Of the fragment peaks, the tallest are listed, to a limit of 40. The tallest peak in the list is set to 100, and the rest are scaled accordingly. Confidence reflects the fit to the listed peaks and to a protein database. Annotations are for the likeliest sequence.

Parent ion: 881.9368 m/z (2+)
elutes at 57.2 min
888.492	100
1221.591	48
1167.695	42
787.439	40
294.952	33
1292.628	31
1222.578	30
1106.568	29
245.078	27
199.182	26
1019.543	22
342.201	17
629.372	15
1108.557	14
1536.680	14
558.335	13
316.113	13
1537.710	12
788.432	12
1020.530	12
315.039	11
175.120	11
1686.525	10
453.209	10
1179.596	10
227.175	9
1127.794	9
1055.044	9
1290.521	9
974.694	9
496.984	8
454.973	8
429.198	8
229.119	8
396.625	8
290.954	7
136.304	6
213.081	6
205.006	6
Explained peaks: 175.120 (y1); 558.335 (y5); 629.372 (y6); 787.439 (y8); 888.492 (y9); 1019.543 (y10); 1106.568 (y11); 1221.591 (y12); 1292.628 (y13); 1536.680 (y15); 227.175 (b2); 342.201 (b3); 199.182 (a2); 229.119 (int. LD); 245.078 (int. DE); 316.113 (int. DEA); 429.198 (int. LDEA)
Proposed peptide: ILDEADSMTSAAQAALR
Estimated confidence: 0.99
Other contenders: none found
Elemental formula: C72H123N21O28S
Precursor error: +1.3 ppm
Matched intensity: 61%
Source protein: Replication factor C subunit 4 (RFC4, P35249)
Protein positions: 148-164
Taxon: Homo sapiens
Neutral mass: 1761.859 Da
Residues the ladder does not order: S10-A11, Q13-L16

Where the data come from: The biological source of the sample is Homo sapiens. Note that fragmentation was by HCD.